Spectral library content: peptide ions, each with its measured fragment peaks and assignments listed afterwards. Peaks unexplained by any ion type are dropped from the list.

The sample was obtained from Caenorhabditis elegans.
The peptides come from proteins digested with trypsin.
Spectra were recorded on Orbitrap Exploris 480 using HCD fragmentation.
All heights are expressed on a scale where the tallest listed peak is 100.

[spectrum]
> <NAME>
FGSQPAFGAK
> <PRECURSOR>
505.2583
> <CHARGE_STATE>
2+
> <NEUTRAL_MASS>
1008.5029
'120.080': 100 <imm. F>
'129.101': 20 <y1-18>
'130.085': 4 <y1-17>
'147.112': 7 <y1>
'177.102': 16 <a2>
'198.086': 5 <internal SQ-18>
'205.096': 28 <b2>
'216.097': 10 <internal SQ>
'275.170': 9 <y3>
'292.129': 6 <b3>
'295.668': 4 <y6(2+)>
'373.185': 5 <internal PAFG>
'422.238': 13 <y4>
'422.717': 6 <y9-18(2+)>
'444.220': 5 <internal QPAF>
'493.276': 5 <y5>
'590.326': 88 <y6>
'701.360': 11 <y7-17>
'718.385': 4 <y7>
'805.417': 13 <y8>
'845.415': 4 <y9-17>
'862.437': 29 <y9>
Match confidence: 0.99